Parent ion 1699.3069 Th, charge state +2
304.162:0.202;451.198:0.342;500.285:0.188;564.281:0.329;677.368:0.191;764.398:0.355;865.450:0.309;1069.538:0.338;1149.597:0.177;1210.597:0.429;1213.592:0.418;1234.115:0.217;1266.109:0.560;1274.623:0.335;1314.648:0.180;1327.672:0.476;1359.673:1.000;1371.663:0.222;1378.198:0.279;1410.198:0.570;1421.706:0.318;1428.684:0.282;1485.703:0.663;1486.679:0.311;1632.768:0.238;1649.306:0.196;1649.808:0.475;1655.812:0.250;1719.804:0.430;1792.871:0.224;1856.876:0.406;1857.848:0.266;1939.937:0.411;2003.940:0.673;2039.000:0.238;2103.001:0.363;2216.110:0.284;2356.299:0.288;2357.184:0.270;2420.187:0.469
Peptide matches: {"LADQC(triox)TGLQGFLVFHSFGGGTGSGFTSLLM(ox)ER": "80%"}
Annotated peaks: y2+ (304.162) | y3+ (451.198) | y4-CH4SO+ (500.285) | y4+ (564.281) | y5+ (677.368) | y6+ (764.398) | y7+ (865.450) | y9+ (1069.538) | y11-CH4SO+ (1149.597) | y23++ (1210.597) | y11+ (1213.592) | y24-NH3++ (1266.109) | y24++ (1274.623) | y12+ (1314.648) | y26-CH4SO++ (1327.672) | y26++ (1359.673) | y13+ (1371.663) | y27-CH4SO++ (1378.198) | y27++ (1410.198) | y15-CH4SO+ (1421.706) | y14+ (1428.684) | y15+ (1485.703) | y16+ (1632.768) | y17-CH4SO+ (1655.812) | y17+ (1719.804) | y18-CH4SO+ (1792.871) | y18+ (1856.876) | y19-CH4SO+ (1939.937) | y19+ (2003.940) | y20-CH4SO+ (2039.000) | y20+ (2103.001) | y21+ (2216.110) | y23+ (2420.187)

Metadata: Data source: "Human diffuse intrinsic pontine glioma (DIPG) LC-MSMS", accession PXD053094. The sample material stems from Homo sapiens. Conditions of this sample: material: anti-Flag immunoprecipitate from whole-cell lysate; extract: Flag affinity pull-down, SDS-PAGE gel bands. The protease here was trypsin. MS instrument: Q Exactive HF | fragmentation: HCD.